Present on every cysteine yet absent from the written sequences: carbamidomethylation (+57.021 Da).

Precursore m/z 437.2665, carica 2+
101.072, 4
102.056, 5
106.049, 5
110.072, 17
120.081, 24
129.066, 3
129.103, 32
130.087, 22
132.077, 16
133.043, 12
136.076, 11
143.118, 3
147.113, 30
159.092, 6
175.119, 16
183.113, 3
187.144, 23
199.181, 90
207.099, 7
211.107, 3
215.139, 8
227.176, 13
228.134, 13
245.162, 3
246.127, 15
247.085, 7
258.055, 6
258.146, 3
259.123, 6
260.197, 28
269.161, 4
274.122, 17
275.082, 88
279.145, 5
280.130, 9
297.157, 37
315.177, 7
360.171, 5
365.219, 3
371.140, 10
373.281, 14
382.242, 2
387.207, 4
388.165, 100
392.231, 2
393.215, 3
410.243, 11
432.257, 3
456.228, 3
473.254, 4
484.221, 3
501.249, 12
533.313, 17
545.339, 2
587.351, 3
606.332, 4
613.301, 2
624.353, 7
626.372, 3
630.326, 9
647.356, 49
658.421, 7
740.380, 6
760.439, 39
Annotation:
147.11,y1 +K
260.20,y2 +L
373.28,y3 +L
533.31,y4 +C
647.36,y5 +N
760.44,y6 +L
227.18,b2 +LL
501.25,b4 +NC
129.10,y1-H2O
130.09,y1-NH3
630.33,y5-NH3
484.22,b4-NH3
199.18,a2
473.25,a4
387.21,CLL internal
388.17,LNC internal
133.04,imm(C(cam))
Sequence: LLNCLLK - 99%
Modified residues: only the fixed ones
Elemental formula: C39H72N10O10S
Mass error: +3.5 ppm
Backbone bonds with an ion: 6 of 6
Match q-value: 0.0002
Observed mass: 872.518 Da

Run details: The sample: material: cell pellet. Digest: trypsin. The mass spectrometer used for acquisition was Q Exactive.